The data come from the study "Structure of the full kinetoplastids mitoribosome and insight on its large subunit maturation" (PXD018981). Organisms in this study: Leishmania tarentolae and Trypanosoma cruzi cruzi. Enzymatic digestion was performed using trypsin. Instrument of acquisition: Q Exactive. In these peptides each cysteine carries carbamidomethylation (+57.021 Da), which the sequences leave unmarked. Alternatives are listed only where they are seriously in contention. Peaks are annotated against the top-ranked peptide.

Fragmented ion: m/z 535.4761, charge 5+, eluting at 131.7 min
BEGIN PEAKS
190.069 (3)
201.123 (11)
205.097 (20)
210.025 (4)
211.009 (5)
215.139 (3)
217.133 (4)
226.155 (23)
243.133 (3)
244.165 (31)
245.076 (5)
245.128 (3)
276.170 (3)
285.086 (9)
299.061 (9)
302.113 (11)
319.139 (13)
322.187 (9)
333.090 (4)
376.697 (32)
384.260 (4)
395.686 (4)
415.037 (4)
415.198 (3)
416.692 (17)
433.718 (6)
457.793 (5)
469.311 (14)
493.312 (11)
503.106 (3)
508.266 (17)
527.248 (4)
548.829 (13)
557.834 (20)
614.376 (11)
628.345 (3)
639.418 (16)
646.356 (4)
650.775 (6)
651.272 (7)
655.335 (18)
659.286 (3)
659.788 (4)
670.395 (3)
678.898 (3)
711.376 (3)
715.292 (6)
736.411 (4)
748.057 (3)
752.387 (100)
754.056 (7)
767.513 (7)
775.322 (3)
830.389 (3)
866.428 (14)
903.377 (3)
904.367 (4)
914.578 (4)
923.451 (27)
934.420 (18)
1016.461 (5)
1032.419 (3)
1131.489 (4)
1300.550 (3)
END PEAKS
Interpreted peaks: 226.155 -> y2-H2O, 244.165 -> y2, 302.113 -> b2, 384.260 -> y7^2+, 415.198 -> b3, 457.793 -> y8^2+, 469.311 -> y4, 493.312 -> y9^2+, 548.829 -> y10-H2O^2+, 557.834 -> y10^2+, 614.376 -> y11^2+, 639.418 -> y6, 650.775 -> b10-NH3^2+, 651.272 -> b10-NH3^2+ 13C, 659.286 -> b10^2+, 659.788 -> b10^2+ 13C, 678.898 -> y12^2+, 715.292 -> b11-NH3^2+, 736.411 -> y13^2+, 767.513 -> y7, 830.389 -> b6, 914.578 -> y8, 1016.461 -> b8, 1300.550 -> b10-NH3
ID: WDLQMREGWDELEAFKGLPKPK (prob. 99%)
Modified residues: none | Formula: C123H185N31O34S | Theoretical neutral mass: 2672.3421 Da | Backbone bonds with an ion: 14 of 21 | Observed mass: 2672.344 Da | Order not shown by the fragments: W1-D2, Q4-R6, E7-G8, G17-L18, P19-K20, P21-K22
Looks chimeric with: FGNPFWFR/2 at m/z 535.76, with 205.097 -> b2, 319.139 -> b3, 322.187 -> y2, 508.266 -> y3, 655.335 -> y4, 752.387 -> y5, 866.428 -> y6, 923.451 -> y7